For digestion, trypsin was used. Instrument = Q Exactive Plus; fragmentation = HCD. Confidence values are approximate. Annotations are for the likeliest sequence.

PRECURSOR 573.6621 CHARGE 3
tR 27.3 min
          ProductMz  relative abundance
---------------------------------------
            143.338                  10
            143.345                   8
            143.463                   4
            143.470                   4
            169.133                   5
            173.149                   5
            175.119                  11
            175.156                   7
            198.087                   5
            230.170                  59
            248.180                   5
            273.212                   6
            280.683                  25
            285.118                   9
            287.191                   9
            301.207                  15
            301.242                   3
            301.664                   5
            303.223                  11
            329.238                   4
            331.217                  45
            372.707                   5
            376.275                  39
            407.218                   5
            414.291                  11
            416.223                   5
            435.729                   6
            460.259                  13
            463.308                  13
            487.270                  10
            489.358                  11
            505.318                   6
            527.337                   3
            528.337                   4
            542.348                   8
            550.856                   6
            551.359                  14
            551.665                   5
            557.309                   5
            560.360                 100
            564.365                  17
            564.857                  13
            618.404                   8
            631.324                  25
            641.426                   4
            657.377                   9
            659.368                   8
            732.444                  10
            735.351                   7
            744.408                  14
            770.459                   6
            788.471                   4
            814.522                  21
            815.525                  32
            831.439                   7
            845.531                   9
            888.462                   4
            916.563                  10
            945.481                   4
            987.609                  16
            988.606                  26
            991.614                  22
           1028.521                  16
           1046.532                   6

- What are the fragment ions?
  376.275	y1 +K[TMT6plex]
463.308	y2 +S
560.360	y3 +P
280.683	y3^2+
287.191	b1 +[TMT6plex]-G
631.324	b5
744.408	b6 +L
831.439	b7 +S
888.462	b8 +G
945.481	b9 +G
1046.532	b10 +T
542.348	y3-H2O
1028.521	b10-H2O
230.170	tag ion

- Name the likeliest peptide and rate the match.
  [TMT6plex]-GAGTN[Deamidated]LSGGTIPSK[TMT6plex] [strong, 95%]

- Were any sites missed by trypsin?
  There are none.

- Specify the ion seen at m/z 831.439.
  Assignment for m/z 831.439: b7, i.e. the first 7 residues (GAGTNLS), charge 1+.

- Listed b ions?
  b1, b5, b6, b7, b8, b9 and b10.

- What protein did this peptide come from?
  FAD-binding protein (DQK91_10490, A0A6P1ZFW2), residues 71 to 84.